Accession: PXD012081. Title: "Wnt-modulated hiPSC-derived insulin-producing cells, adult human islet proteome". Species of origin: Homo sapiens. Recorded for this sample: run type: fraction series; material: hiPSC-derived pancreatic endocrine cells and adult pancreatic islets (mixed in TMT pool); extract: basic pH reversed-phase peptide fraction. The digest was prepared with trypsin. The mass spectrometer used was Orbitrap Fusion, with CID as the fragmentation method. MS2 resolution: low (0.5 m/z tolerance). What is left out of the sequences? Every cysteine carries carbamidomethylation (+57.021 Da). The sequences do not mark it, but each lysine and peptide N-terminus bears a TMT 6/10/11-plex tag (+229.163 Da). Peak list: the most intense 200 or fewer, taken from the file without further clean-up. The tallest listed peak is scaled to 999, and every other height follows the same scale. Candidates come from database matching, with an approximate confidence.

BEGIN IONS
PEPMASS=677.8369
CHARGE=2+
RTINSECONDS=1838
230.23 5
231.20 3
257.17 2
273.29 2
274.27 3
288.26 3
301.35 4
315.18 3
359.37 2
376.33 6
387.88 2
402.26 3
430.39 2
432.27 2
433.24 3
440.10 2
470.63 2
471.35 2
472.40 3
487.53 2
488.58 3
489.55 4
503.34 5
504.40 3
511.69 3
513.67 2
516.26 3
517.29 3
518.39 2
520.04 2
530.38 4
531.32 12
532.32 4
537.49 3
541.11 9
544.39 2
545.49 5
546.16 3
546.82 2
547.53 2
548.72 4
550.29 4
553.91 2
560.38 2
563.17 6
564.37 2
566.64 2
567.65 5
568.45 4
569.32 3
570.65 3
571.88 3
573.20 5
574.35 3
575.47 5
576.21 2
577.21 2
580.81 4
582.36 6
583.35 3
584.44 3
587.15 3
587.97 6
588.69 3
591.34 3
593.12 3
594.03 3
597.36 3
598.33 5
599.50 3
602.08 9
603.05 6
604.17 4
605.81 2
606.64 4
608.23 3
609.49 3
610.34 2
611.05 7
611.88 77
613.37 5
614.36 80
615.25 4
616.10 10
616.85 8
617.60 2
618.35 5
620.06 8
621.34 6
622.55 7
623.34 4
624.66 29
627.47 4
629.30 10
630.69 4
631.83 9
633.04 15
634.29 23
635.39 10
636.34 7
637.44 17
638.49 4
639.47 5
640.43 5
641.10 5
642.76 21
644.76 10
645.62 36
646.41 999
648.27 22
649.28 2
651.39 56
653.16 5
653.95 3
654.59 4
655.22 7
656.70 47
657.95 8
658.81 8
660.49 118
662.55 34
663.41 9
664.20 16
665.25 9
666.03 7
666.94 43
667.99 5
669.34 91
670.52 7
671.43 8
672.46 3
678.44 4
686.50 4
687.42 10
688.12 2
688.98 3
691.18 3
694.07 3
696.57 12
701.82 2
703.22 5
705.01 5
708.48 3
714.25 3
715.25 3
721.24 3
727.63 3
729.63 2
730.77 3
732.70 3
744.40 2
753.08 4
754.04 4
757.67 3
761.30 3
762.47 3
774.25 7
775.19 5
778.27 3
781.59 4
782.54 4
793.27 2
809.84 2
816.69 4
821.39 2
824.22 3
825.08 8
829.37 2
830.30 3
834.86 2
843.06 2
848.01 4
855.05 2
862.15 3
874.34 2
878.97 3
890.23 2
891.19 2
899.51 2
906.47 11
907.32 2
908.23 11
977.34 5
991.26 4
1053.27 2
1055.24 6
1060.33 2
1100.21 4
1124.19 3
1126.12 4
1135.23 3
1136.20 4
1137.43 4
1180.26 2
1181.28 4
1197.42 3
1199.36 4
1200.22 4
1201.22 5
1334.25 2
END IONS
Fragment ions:
634.29 y6-H2O
635.39 y6-H2O 13C
Candidates:
* ATEATAM[Oxidation]AMGR [0.30]
* ATEATAMAM[Oxidation]GR [0.25]
Measured neutral mass: 1353.659 Da